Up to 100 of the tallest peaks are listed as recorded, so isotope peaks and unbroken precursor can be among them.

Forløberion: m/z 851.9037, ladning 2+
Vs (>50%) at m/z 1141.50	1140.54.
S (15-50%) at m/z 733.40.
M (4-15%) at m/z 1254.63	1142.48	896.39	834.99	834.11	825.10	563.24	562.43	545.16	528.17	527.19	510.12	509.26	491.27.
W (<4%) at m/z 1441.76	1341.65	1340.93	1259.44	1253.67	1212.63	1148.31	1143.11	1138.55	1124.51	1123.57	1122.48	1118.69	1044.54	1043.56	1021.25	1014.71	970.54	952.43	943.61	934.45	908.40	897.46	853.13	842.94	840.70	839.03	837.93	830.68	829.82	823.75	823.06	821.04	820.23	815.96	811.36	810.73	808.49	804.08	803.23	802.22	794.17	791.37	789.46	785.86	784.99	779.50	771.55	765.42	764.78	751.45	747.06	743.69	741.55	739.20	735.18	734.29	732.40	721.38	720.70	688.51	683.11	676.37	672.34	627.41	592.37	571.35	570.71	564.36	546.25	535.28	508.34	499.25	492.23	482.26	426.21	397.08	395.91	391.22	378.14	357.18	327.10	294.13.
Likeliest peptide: SSSTSLPFYGNATQSR - 99%
Modifications: none
Formula: C72H111N21O27
Error: -1.7 ppm
Explained intensity: 39%
Bonds covered: 8 of 15
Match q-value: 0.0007
Residues the ladder does not order: S2-S5, G10-N11, T13-R16
Ions assigned:
y4	491.27
y5	562.43
y7	733.40
y8	896.39
y9	1043.56
y10	1140.54
y11	1253.67
y11^2	627.41
y15^2	808.49
b6	563.24
b9	970.54
y10-18	1122.48
b6-18	545.16
b8-18	789.46
b6+i	564.36
y7+i	734.29
y8+i	897.46

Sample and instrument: Protein cleavage by trypsin. Measured on LTQ Orbitrap Velos (CID). Fragment masses are of low resolution, good to about 0.5 m/z.